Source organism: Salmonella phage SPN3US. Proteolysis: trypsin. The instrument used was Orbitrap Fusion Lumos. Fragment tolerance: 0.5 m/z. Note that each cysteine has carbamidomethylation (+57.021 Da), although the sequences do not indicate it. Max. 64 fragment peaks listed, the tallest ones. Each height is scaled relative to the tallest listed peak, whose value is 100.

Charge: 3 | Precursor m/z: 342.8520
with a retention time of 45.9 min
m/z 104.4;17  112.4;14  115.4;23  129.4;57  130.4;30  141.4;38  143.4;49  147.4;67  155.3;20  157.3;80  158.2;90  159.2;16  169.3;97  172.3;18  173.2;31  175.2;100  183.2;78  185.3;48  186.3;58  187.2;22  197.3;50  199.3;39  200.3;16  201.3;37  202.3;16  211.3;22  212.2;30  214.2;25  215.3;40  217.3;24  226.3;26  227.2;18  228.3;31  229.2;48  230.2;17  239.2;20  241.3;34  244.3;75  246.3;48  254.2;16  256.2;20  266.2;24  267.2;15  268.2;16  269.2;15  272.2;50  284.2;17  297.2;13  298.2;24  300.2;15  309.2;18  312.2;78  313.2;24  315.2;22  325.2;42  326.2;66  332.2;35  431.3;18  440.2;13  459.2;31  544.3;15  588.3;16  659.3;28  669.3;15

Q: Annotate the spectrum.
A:
- y1, 175.2
- y2, 312.2
- y3^2+, 214.2
- y5, 669.3
- b4^2+, 244.3

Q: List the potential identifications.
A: MLLELDHR [90%]

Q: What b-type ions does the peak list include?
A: b4.

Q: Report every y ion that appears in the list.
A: y1, y2, y3 and y5.

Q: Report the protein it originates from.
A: DUF4376 domain-containing protein (SPN3US_0161, G5DEQ4), residues 115 to 122.

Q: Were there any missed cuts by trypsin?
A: None.